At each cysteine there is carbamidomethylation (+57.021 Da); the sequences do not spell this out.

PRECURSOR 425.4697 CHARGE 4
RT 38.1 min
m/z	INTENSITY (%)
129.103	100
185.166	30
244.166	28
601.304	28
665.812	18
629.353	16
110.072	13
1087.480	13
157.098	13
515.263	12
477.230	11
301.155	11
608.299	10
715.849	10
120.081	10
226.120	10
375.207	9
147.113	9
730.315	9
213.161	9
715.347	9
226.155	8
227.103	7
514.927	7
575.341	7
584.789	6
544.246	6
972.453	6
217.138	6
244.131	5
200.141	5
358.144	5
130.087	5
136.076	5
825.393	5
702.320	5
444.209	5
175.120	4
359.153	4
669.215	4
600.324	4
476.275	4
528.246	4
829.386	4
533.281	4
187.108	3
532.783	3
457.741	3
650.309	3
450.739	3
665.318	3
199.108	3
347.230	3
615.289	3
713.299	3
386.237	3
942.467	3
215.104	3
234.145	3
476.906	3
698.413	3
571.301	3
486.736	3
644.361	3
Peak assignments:
129.103: a2
185.166: VI-CO internal
244.166: y2
601.304: y5
665.812: y11(2+)
110.072: immonium H
1087.480: y9
157.098: b2
515.263: y13(3+)+i
477.230: y12(3+)
301.155: y5(2+)
608.299: y10(2+)
715.849: y12(2+)+i
120.081: immonium F
375.207: y3
147.113: y1
213.161: VI internal
715.347: y12(2+)
226.155: y2-H2O
227.103: PQ(deam) internal
514.927: y13(3+)
544.246: y9(2+)
244.131: DK internal
358.144: PQ(deam)M internal
130.087: y1-NH3
825.393: y7
444.209: y11(3+)
187.108: VD-CO internal
199.108: PQ(deam)-CO internal
215.104: VD internal
486.736: y8(2+)
Sequence: GVIVDKDFSHPQ(deam)MPK (very high)
PTMs: deamidation on Q12; Intensity explained: 73%; Protein: T-complex protein 1 subunit epsilon (CCT5, P48643); Location: 227-241

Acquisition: Organism(s): Homo sapiens. The sample was digested using trypsin. Method used for fragmentation: HCD.